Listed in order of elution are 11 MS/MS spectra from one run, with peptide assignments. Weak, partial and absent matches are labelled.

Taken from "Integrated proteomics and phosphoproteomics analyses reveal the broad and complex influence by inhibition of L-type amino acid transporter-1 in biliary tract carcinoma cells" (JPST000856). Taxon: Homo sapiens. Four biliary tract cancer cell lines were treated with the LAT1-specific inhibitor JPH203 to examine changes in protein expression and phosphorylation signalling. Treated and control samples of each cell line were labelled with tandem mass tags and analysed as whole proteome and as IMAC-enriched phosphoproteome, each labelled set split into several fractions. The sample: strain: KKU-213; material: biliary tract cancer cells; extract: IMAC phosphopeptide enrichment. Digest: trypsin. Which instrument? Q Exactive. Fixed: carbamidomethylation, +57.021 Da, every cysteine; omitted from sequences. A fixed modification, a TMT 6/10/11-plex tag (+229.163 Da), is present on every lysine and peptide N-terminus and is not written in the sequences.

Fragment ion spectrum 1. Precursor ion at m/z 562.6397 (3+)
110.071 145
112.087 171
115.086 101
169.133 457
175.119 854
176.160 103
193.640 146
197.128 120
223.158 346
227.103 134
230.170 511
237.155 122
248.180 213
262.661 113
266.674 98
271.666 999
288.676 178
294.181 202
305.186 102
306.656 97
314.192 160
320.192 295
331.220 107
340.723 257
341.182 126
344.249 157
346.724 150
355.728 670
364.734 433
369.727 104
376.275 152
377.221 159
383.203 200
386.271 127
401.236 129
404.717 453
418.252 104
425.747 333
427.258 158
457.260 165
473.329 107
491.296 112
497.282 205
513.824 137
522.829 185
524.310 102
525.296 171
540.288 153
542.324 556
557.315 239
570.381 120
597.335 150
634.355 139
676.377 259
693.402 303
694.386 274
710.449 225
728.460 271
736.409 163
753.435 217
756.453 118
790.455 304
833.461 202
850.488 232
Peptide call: RSS[Phospho]PVPPVPERR
Match confidence: probable
Monoisotopic mass: 1684.8977 Da
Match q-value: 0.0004
Residues the ladder does not order: S3-V5, P7-V8, P9-E10
Ions assigned:
110.071 145 ?
112.087 171 immonium R-NH3
115.086 101 ?
169.133 457 ?
175.119 854 y1
176.160 103 ?
193.640 146 b1 2+
197.128 120 ?
223.158 346 ?
227.103 134 ?
230.170 511 whole tag
237.155 122 b2 2+
248.180 213 ?
262.661 113 ?
266.674 98 ?
271.666 999 b3-H3PO4 2+
288.676 178 ?
294.181 202 internal PVP
305.186 102 ?
306.656 97 ?
314.192 160 y2-NH3
320.192 295 b4-H3PO4 2+
331.220 107 y2
340.723 257 ?
341.182 126 ?
344.249 157 ?
346.724 150 ?
355.728 670 ?
364.734 433 ?
369.727 104 b5-H3PO4 2+
376.275 152 ?
377.221 159 y6 2+
383.203 200 internal PER
386.271 127 b1
401.236 129 ?
404.717 453 ?
418.252 104 b6-H3PO4 2+
425.747 333 y7 2+
427.258 158 ?
457.260 165 ?
473.329 107 ?
491.296 112 ?
497.282 205 ?
513.824 137 ?
522.829 185 ?
524.310 102 ?
525.296 171 ?
540.288 153 y4-NH3
542.324 556 b3-H3PO4
557.315 239 y4
570.381 120 ?
597.335 150 ?
634.355 139 ?
676.377 259 internal PPVPER
693.402 303 ?
694.386 274 ?
710.449 225 ?
728.460 271 ?
736.409 163 y6-NH3
753.435 217 y6
756.453 118 ?
790.455 304 ?
833.461 202 y7-NH3
850.488 232 y7

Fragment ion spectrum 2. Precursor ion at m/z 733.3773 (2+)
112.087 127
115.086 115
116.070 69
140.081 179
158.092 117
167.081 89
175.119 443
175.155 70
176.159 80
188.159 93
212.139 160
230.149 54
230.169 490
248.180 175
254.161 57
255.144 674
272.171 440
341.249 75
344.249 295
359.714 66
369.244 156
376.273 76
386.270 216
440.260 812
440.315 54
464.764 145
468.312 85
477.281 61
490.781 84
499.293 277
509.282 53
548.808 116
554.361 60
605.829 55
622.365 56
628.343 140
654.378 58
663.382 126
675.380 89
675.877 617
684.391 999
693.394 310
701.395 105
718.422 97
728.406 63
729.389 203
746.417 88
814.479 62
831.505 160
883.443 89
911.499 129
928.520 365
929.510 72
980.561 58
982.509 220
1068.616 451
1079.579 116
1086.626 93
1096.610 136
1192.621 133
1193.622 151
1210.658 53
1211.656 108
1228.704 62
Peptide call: RVCTIS[Phospho]PAPR
Match confidence: probable
Monoisotopic mass: 1464.7475 Da
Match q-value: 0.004
Residues the ladder does not order: V2-T4, I5-S6, P7-A8
Ions assigned:
112.087 127 immonium R-NH3
115.086 115 ?
116.070 69 ?
140.081 179 ?
158.092 117 y1-NH3
167.081 89 ?
175.119 443 y1
175.155 70 ?
176.159 80 ?
188.159 93 ?
212.139 160 ?
230.149 54 ?
230.169 490 whole tag
248.180 175 ?
254.161 57 y2-H2O
255.144 674 y2-NH3
272.171 440 y2
341.249 75 ?
344.249 295 ?
359.714 66 ?
369.244 156 ?
376.273 76 ?
386.270 216 b1
440.260 812 y4
440.315 54 ?
464.764 145 b6-H3PO4 2+
468.312 85 b2-NH3
477.281 61 ?
490.781 84 ?
499.293 277 ?
509.282 53 y5-H3PO4
548.808 116 b8-H3PO4 2+
554.361 60 ?
605.829 55 ?
622.365 56 y6-H3PO4
628.343 140 b3-NH3
654.378 58 ?
663.382 126 ?
675.380 89 ?
675.877 617 ?
684.391 999 parent-H3PO4 2+
693.394 310 ?
701.395 105 ?
718.422 97 a4
728.406 63 b4-H2O
729.389 203 b4-NH3
746.417 88 b4
814.479 62 ?
831.505 160 ?
883.443 89 y8-H3PO4
911.499 129 ?
928.520 365 b6-H3PO4
929.510 72 ?
980.561 58 ?
982.509 220 y9-H3PO4
1068.616 451 ?
1079.579 116 ?
1086.626 93 ?
1096.610 136 b8-H3PO4
1192.621 133 ?
1193.622 151 ?
1210.658 53 ?
1211.656 108 ?
1228.704 62 ?

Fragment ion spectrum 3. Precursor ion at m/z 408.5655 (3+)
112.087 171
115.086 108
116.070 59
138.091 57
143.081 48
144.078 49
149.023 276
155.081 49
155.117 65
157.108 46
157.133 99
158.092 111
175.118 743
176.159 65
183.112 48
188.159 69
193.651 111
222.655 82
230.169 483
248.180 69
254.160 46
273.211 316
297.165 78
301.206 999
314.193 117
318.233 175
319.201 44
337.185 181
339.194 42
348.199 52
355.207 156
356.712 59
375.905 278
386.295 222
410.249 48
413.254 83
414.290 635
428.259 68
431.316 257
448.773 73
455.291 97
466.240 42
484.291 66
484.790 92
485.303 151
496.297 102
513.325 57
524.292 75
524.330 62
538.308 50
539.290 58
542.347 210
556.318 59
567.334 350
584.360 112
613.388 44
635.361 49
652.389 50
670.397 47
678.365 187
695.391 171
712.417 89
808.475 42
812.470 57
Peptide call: AIQAS[Phospho]IRR
Match confidence: confident
Monoisotopic mass: 1222.6750 Da
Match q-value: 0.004
Residues the ladder does not order: I6-R7
Ions assigned:
112.087 171 immonium R-NH3
115.086 108 ?
116.070 59 ?
138.091 57 ?
143.081 48 ?
144.078 49 ?
149.023 276 ?
155.081 49 ?
155.117 65 ?
157.108 46 y1-H2O
157.133 99 ?
158.092 111 y1-NH3
175.118 743 y1
176.159 65 ?
183.112 48 ?
188.159 69 ?
193.651 111 ?
222.655 82 y3 2+
230.169 483 whole tag
248.180 69 ?
254.160 46 ?
273.211 316 a1
297.165 78 ?
301.206 999 b1
314.193 117 y2-NH3
318.233 175 ?
319.201 44 ?
337.185 181 ?
339.194 42 ?
348.199 52 ?
355.207 156 ?
356.712 59 y6-H3PO4 2+
375.905 278 parent-H3PO4 3+
386.295 222 a2
410.249 48 ?
413.254 83 y7-H3PO4 2+
414.290 635 b2
428.259 68 ?
431.316 257 ?
448.773 73 ?
455.291 97 ?
466.240 42 ?
484.291 66 ?
484.790 92 ?
485.303 151 ?
496.297 102 ?
513.325 57 y4-H3PO4
524.292 75 ?
524.330 62 ?
538.308 50 ?
539.290 58 ?
542.347 210 b3
556.318 59 ?
567.334 350 ?
584.360 112 y5-H3PO4
613.388 44 b4
635.361 49 ?
652.389 50 ?
670.397 47 ?
678.365 187 ?
695.391 171 ?
712.417 89 y6-H3PO4
808.475 42 ?
812.470 57 ?

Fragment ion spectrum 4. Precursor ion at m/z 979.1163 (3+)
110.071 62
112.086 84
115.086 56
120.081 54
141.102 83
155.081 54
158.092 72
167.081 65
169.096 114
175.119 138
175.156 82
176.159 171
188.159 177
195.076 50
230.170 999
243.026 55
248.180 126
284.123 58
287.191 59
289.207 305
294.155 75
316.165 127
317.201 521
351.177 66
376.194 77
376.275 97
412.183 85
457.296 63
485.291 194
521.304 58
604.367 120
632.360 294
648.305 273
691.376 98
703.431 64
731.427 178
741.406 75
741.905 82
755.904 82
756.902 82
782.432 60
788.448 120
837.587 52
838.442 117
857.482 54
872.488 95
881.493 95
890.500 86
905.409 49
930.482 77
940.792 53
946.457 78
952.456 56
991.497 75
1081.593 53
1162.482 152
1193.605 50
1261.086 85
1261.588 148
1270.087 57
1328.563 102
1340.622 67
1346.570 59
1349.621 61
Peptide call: SPAFVGPGRPGEQPS[Phospho]PCQEGSQGGSR
Match confidence: probable
Monoisotopic mass: 2934.3283 Da
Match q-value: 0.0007
Residues the ladder does not order: P2-A3, P7-E12, Q13-S15, P16-C17, Q18-E19, G20-Q22, G23-S25
Ions assigned:
110.071 62 ?
112.086 84 immonium R-NH3
115.086 56 ?
120.081 54 immonium F
141.102 83 internal PA-CO
155.081 54 internal GP
158.092 72 y1-NH3
167.081 65 ?
169.096 114 internal PA
175.119 138 y1
175.156 82 ?
176.159 171 ?
188.159 177 ?
195.076 50 ?
230.170 999 whole tag
243.026 55 ?
248.180 126 ?
284.123 58 internal PGE
287.191 59 ?
289.207 305 a1
294.155 75 ?
316.165 127 internal PAF
317.201 521 b1
351.177 66 ?
376.194 77 y4
376.275 97 ?
412.183 85 internal PGEQ
457.296 63 a3
485.291 194 b3
521.304 58 ?
604.367 120 a4
632.360 294 b4
648.305 273 y7
691.376 98 b12 2+
703.431 64 a5
731.427 178 b5
741.406 75 ?
741.905 82 ?
755.904 82 ?
756.902 82 ?
782.432 60 ?
788.448 120 b6
837.587 52 ?
838.442 117 b15-H3PO4 2+
857.482 54 ?
872.488 95 ?
881.493 95 ?
890.500 86 ?
905.409 49 y9
930.482 77 ?
940.792 53 ?
946.457 78 parent-H3PO4 3+
952.456 56 ?
991.497 75 ?
1081.593 53 b9-NH3
1162.482 152 y11
1193.605 50 ?
1261.086 85 y25-H3PO4 2+
1261.588 148 y25-H3PO4 2+ isotope
1270.087 57 ?
1328.563 102 y13-H3PO4
1340.622 67 ?
1346.570 59 ?
1349.621 61 ?

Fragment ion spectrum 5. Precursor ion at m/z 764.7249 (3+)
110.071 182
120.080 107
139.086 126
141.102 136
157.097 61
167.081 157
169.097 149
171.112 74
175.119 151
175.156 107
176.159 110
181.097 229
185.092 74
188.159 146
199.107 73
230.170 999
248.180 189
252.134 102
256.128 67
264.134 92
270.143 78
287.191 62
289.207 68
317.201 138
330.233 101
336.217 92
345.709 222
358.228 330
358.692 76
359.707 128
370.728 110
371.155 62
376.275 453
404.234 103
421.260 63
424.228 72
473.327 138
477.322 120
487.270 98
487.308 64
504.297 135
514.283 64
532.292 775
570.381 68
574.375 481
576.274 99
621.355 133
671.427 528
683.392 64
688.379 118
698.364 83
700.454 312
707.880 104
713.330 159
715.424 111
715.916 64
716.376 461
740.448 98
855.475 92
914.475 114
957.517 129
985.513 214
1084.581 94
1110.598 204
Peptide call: SSQPSPTAVPASDS[Phospho]PPTK
Match confidence: confident
Monoisotopic mass: 2291.1452 Da
Residues the ladder does not order: P4-S5, P6-T7, P10-S14
Ions assigned:
110.071 182 ?
120.080 107 ?
139.086 126 ?
141.102 136 internal PA-CO
157.097 61 internal PS-CO
167.081 157 internal PS-H2O
169.097 149 internal PA
171.112 74 internal AV
175.119 151 ?
175.156 107 ?
176.159 110 ?
181.097 229 internal PT-H2O
185.092 74 internal PS
188.159 146 ?
199.107 73 internal PT
230.170 999 whole tag
248.180 189 ?
252.134 102 internal PTA-H2O
256.128 67 internal PAS
264.134 92 ?
270.143 78 internal PTA
287.191 62 ?
289.207 68 a1
317.201 138 b1
330.233 101 ?
336.217 92 y4 2+
345.709 222 ?
358.228 330 ?
358.692 76 ?
359.707 128 ?
370.728 110 y5-H3PO4 2+
371.155 62 internal PASD
376.275 453 y1
404.234 103 b2
421.260 63 ?
424.228 72 ?
473.327 138 ?
477.322 120 y2
487.270 98 ?
487.308 64 ?
504.297 135 a3
514.283 64 b3-H2O
532.292 775 b3
570.381 68 ?
574.375 481 y3
576.274 99 ?
621.355 133 ?
671.427 528 y4
683.392 64 ?
688.379 118 a5
698.364 83 b5-H2O
700.454 312 ?
707.880 104 ?
713.330 159 ?
715.424 111 ?
715.916 64 ?
716.376 461 b5
740.448 98 y5-H3PO4
855.475 92 y6-H3PO4
914.475 114 b7
957.517 129 a8
985.513 214 b8
1084.581 94 b9
1110.598 204 y9-H3PO4

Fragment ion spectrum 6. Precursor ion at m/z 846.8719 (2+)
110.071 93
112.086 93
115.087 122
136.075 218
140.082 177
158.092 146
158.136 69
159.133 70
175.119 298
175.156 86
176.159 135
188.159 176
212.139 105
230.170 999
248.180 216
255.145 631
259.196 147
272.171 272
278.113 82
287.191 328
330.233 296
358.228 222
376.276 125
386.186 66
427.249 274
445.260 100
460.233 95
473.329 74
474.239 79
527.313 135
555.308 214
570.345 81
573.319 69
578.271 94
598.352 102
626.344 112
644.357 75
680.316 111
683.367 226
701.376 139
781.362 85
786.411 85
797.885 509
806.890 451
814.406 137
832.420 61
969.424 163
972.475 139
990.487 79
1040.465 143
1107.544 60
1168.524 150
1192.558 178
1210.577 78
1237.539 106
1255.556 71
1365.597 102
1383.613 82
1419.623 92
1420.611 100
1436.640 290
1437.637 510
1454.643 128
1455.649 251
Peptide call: GAS[Phospho]QAGMTGYGMPR
Match confidence: confident
Monoisotopic mass: 1691.7364 Da
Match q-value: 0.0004
Residues the ladder does not order: G6-M7, G9-Y10, G11-M12
Ions assigned:
110.071 93 ?
112.086 93 immonium R-NH3
115.087 122 ?
136.075 218 immonium Y
140.082 177 ?
158.092 146 y1-NH3
158.136 69 ?
159.133 70 ?
175.119 298 y1
175.156 86 ?
176.159 135 ?
188.159 176 ?
212.139 105 ?
230.170 999 whole tag
248.180 216 ?
255.145 631 y2-NH3
259.196 147 a1
272.171 272 y2
278.113 82 internal GYG
287.191 328 b1
330.233 296 a2
358.228 222 b2
376.276 125 ?
386.186 66 y3-NH3
427.249 274 b3-H3PO4
445.260 100 ?
460.233 95 y4
473.329 74 ?
474.239 79 ?
527.313 135 ?
555.308 214 b4-H3PO4
570.345 81 ?
573.319 69 ?
578.271 94 ?
598.352 102 ?
626.344 112 b5-H3PO4
644.357 75 ?
680.316 111 y6
683.367 226 b6-H3PO4
701.376 139 ?
781.362 85 y7
786.411 85 ?
797.885 509 parent-H3PO4 2+
806.890 451 ?
814.406 137 b7-H3PO4
832.420 61 ?
969.424 163 y9
972.475 139 b9-H3PO4
990.487 79 ?
1040.465 143 y10
1107.544 60 ?
1168.524 150 y11
1192.558 178 b11-H3PO4
1210.577 78 ?
1237.539 106 y12-H3PO4
1255.556 71 ?
1365.597 102 ?
1383.613 82 ?
1419.623 92 ?
1420.611 100 ?
1436.640 290 ?
1437.637 510 ?
1454.643 128 ?
1455.649 251 ?

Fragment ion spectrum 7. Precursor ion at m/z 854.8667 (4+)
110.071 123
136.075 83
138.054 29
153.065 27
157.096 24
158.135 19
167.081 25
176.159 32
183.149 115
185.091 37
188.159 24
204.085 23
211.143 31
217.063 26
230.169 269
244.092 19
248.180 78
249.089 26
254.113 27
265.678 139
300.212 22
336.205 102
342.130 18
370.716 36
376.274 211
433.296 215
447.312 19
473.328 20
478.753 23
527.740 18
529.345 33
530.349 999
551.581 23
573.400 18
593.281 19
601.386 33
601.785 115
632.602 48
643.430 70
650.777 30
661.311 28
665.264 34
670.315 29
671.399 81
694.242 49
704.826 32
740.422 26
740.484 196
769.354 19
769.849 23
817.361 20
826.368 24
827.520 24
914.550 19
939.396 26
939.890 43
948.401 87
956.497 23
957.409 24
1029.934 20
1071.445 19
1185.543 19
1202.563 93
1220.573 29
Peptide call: GRLDS[Phospho]SEMDHSENEDY[Phospho]TM[Oxidation]SSPLPGK
Match confidence: unlikely
Other candidates: GRLDS[Phospho]SEMDHSENEDYT[Phospho]M[Oxidation]SSPLPGK [unlikely]; GRLDS[Phospho]SEMDHS[Phospho]ENEDYTM[Oxidation]SSPLPGK [unlikely]
Ions assigned for the leading candidate:
110.071 123 immonium H
136.075 83 immonium Y
138.054 29 ?
153.065 27 ?
157.096 24 internal SP-CO
158.135 19 ?
167.081 25 internal SP-H2O
176.159 32 ?
183.149 115 internal PL-CO
185.091 37 internal SP
188.159 24 ?
204.085 23 ?
211.143 31 internal PL
217.063 26 ?
230.169 269 whole tag
244.092 19 internal EN
248.180 78 ?
249.089 26 internal TM[Oxidation]
254.113 27 ?
265.678 139 y3 2+
300.212 22 ?
336.205 102 b4 2+
342.130 18 ?
370.716 36 b5-H3PO4 2+
376.274 211 y1
433.296 215 y2
447.312 19 ?
473.328 20 ?
478.753 23 b7-H3PO4 2+
527.740 18 b7 2+
529.345 33 ?
530.349 999 y3
551.581 23 ?
573.400 18 ?
593.281 19 ?
601.386 33 ?
601.785 115 b9-H3PO4 2+
632.602 48 ?
643.430 70 y4
650.777 30 b9 2+
661.311 28 ?
665.264 34 ?
670.315 29 b10-H3PO4 2+
671.399 81 b4
694.242 49 ?
704.826 32 ?
740.422 26 b5-H3PO4
740.484 196 y5
769.354 19 ?
769.849 23 ?
817.361 20 ?
826.368 24 ?
827.520 24 y6
914.550 19 y7
939.396 26 ?
939.890 43 ?
948.401 87 ?
956.497 23 b7-H3PO4
957.409 24 b15-H3PO4 2+
1029.934 20 ?
1071.445 19 ?
1185.543 19 ?
1202.563 93 b9-H3PO4
1220.573 29 ?

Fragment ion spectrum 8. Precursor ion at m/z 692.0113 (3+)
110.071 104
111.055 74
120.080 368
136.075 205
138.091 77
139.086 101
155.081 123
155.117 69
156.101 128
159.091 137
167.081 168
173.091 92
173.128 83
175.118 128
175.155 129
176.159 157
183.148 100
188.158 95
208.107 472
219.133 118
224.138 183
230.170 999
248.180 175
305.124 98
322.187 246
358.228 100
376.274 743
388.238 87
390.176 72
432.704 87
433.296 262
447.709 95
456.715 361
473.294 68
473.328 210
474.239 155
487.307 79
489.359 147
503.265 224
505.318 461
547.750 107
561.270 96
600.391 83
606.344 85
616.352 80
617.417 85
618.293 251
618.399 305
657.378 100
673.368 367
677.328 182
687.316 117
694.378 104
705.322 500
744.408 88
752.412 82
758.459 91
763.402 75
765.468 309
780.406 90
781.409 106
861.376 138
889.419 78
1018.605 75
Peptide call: EDSGSSS[Phospho]PPGVFLEK
Match confidence: probable
Other candidates: EDSGSS[Phospho]SPPGVFLEK [unlikely]
Monoisotopic mass: 2073.0073 Da
Residues the ladder does not order: E1-D2, S6-P8, P9-V11
Ions assigned for the leading candidate:
110.071 104 ?
111.055 74 ?
120.080 368 immonium F
136.075 205 ?
138.091 77 ?
139.086 101 ?
155.081 123 ?
155.117 69 ?
156.101 128 ?
159.091 137 ?
167.081 168 ?
173.091 92 ?
173.128 83 ?
175.118 128 ?
175.155 129 ?
176.159 157 ?
183.148 100 ?
188.158 95 ?
208.107 472 ?
219.133 118 ?
224.138 183 ?
230.170 999 whole tag
248.180 175 ?
305.124 98 ?
322.187 246 ?
358.228 100 ?
376.274 743 y1
388.238 87 ?
390.176 72 ?
432.704 87 ?
433.296 262 ?
447.709 95 ?
456.715 361 ?
473.294 68 ?
473.328 210 ?
474.239 155 b2
487.307 79 y2-H2O
489.359 147 ?
503.265 224 ?
505.318 461 y2
547.750 107 ?
561.270 96 b3
600.391 83 y3-H2O
606.344 85 ?
616.352 80 ?
617.417 85 ?
618.293 251 b4
618.399 305 y3
657.378 100 ?
673.368 367 ?
677.328 182 a5
687.316 117 b5-H2O
694.378 104 ?
705.322 500 b5
744.408 88 ?
752.412 82 ?
758.459 91 ?
763.402 75 ?
765.468 309 y4
780.406 90 ?
781.409 106 ?
861.376 138 b7-H3PO4
889.419 78 ?
1018.605 75 y7

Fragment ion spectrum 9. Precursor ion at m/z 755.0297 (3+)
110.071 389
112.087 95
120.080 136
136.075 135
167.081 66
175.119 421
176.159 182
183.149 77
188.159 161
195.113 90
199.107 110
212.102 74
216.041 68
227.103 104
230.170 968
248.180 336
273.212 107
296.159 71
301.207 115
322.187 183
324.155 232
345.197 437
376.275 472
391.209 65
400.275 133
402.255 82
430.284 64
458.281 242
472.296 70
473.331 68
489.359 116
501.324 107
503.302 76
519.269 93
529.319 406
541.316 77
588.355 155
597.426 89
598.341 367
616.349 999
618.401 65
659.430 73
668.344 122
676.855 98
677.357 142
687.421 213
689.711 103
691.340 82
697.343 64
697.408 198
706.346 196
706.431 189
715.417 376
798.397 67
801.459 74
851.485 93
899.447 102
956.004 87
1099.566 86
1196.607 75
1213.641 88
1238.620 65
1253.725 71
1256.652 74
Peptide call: DLASVPPELTAS[Phospho]RQS[Phospho]FR
Match confidence: possible
Other candidates: DLASVPPELT[Phospho]ASRQS[Phospho]FR [unlikely]
Ions assigned for the leading candidate:
110.071 389 ?
112.087 95 immonium R-NH3
120.080 136 immonium F
136.075 135 ?
167.081 66 ?
175.119 421 y1
176.159 182 ?
183.149 77 ?
188.159 161 ?
195.113 90 ?
199.107 110 ?
212.102 74 ?
216.041 68 ?
227.103 104 ?
230.170 968 whole tag
248.180 336 ?
273.212 107 ?
296.159 71 ?
301.207 115 ?
322.187 183 y2
324.155 232 internal PPE
345.197 437 b1
376.275 472 ?
391.209 65 y3-H3PO4
400.275 133 ?
402.255 82 ?
430.284 64 a2
458.281 242 b2
472.296 70 ?
473.331 68 ?
489.359 116 ?
501.324 107 a3
503.302 76 ?
519.269 93 y4-H3PO4
529.319 406 b3
541.316 77 ?
588.355 155 a4
597.426 89 ?
598.341 367 b4-H2O
616.349 999 b4
618.401 65 ?
659.430 73 ?
668.344 122 ?
676.855 98 ?
677.357 142 ?
687.421 213 a5
689.711 103 ?
691.340 82 ?
697.343 64 ?
697.408 198 b5-H2O
706.346 196 ?
706.431 189 ?
715.417 376 b5
798.397 67 ?
801.459 74 ?
851.485 93 ?
899.447 102 ?
956.004 87 ?
1099.566 86 ?
1196.607 75 ?
1213.641 88 ?
1238.620 65 ?
1253.725 71 ?
1256.652 74 ?

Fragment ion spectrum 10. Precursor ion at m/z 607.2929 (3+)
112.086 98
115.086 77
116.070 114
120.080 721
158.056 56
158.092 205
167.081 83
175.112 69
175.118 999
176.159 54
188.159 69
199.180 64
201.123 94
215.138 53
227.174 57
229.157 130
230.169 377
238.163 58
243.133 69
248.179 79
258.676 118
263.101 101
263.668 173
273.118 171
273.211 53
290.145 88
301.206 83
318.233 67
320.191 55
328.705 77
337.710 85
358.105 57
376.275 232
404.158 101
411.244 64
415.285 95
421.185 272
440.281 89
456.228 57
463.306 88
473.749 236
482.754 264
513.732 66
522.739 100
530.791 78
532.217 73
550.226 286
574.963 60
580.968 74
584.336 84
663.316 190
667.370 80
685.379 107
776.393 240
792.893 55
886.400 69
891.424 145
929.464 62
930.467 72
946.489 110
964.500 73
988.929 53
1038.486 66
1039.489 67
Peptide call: ARS[Phospho]GTFDLLEMDR
Match confidence: probable
Other candidates: ARSGT[Phospho]FDLLEMDR [unlikely]
Monoisotopic mass: 1818.8538 Da
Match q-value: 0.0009
Residues the ladder does not order: S3-T5
Ions assigned for the leading candidate:
112.086 98 immonium R-NH3
115.086 77 ?
116.070 114 ?
120.080 721 immonium F
158.056 56 ?
158.092 205 y1-NH3
167.081 83 ?
175.112 69 ?
175.118 999 y1
176.159 54 ?
188.159 69 ?
199.180 64 internal LL-CO
201.123 94 ?
215.138 53 internal LE-CO
227.174 57 internal LL
229.157 130 b2 2+
230.169 377 whole tag
238.163 58 ?
243.133 69 internal LE
248.179 79 ?
258.676 118 ?
263.101 101 internal FD
263.668 173 b3-H3PO4 2+
273.118 171 y2-NH3
273.211 53 a1
290.145 88 y2
301.206 83 b1
318.233 67 ?
320.191 55 ?
328.705 77 ?
337.710 85 ?
358.105 57 ?
376.275 232 ?
404.158 101 y3-NH3
411.244 64 ?
415.285 95 ?
421.185 272 y3
440.281 89 b2-NH3
456.228 57 ?
463.306 88 ?
473.749 236 b7-H3PO4 2+
482.754 264 ?
513.732 66 b7-H2O 2+
522.739 100 b7 2+
530.791 78 ?
532.217 73 y4-H2O
550.226 286 y4
574.963 60 ?
580.968 74 ?
584.336 84 ?
663.316 190 y5
667.370 80 ?
685.379 107 ?
776.393 240 y6
792.893 55 ?
886.400 69 ?
891.424 145 y7
929.464 62 ?
930.467 72 ?
946.489 110 b7-H3PO4
964.500 73 ?
988.929 53 ?
1038.486 66 y8
1039.489 67 y8 isotope

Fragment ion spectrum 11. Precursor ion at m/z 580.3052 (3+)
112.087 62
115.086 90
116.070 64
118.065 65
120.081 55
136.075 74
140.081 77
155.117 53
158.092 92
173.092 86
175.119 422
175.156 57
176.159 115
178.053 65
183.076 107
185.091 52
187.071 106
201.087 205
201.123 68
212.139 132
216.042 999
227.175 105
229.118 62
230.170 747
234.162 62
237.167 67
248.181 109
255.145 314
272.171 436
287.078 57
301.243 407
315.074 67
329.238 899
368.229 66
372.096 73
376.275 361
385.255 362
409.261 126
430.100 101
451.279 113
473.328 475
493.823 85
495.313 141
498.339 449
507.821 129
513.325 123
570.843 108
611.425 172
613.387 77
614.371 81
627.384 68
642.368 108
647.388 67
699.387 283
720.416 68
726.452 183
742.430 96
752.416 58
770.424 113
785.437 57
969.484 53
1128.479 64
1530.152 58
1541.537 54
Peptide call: VPSEGAY[Phospho]DIILPR
Match confidence: confident
Monoisotopic mass: 1737.8905 Da
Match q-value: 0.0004
Residues the ladder does not order: P2-S3
Ions assigned:
112.087 62 immonium R-NH3
115.086 90 ?
116.070 64 ?
118.065 65 ?
120.081 55 ?
136.075 74 immonium Y
140.081 77 ?
155.117 53 ?
158.092 92 y1-NH3
173.092 86 ?
175.119 422 y1
175.156 57 ?
176.159 115 ?
178.053 65 ?
183.076 107 ?
185.091 52 internal PS
187.071 106 internal EG
201.087 205 ?
201.123 68 internal DI-CO
212.139 132 ?
216.042 999 immonium Y(ph)
227.175 105 internal II
229.118 62 internal DI
230.170 747 whole tag
234.162 62 ?
237.167 67 ?
248.181 109 ?
255.145 314 y2-NH3
272.171 436 y2
287.078 57 internal AY[Phospho]-CO
301.243 407 a1
315.074 67 internal AY[Phospho]
329.238 899 b1
368.229 66 y3-NH3
372.096 73 internal GAY[Phospho]
376.275 361 ?
385.255 362 y3
409.261 126 ?
430.100 101 internal AY[Phospho]D
451.279 113 ?
473.328 475 ?
493.823 85 ?
495.313 141 b3-H2O
498.339 449 y4
507.821 129 ?
513.325 123 b3
570.843 108 ?
611.425 172 y5
613.387 77 ?
614.371 81 a4
627.384 68 ?
642.368 108 b4
647.388 67 ?
699.387 283 b5
720.416 68 ?
726.452 183 y6
742.430 96 a6
752.416 58 b6-H2O
770.424 113 b6
785.437 57 ?
969.484 53 y7
1128.479 64 b8
1530.152 58 ?
1541.537 54 ?